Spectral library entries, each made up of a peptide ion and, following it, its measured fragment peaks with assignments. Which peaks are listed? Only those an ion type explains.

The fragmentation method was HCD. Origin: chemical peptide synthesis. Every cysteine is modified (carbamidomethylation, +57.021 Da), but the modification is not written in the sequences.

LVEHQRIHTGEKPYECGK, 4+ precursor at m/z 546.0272
(110.071,7) [immonium H]
(129.102,23) [y1-H2O]
(147.112,11) [y1]
(185.165,27) [a2]
(213.159,17) [b2]
(377.165,34) [y6++]
(382.215,6) [b6++]
(492.989,12) [y16++++]
(493.239,20) [y16++++ M+1]
(507.285,7) [b8++]
(517.756,17) [y17++++]
(518.006,18) [y17++++ M+1]
(518.259,17) [EKPY internal]
(534.243,5) [y9++]
(541.529,21) [parent-H2O++++]
(541.777,32) [parent-H2O++++ M+1]
(542.024,30) [parent-H2O++++ M+2]
(568.282,16) [y14+++]
(584.769,7) [y10++]
(613.969,31) [y15+++]
(650.842,7) [b11++]
(656.269,7) [y5]
(656.982,100) [y16+++]
(690.004,21) [y17+++]
(690.339,32) [y17+++ M+1]
(714.890,13) [b12++]
(715.389,15) [b12++ M+1]
(753.322,15) [y6]
Match probability: 0.99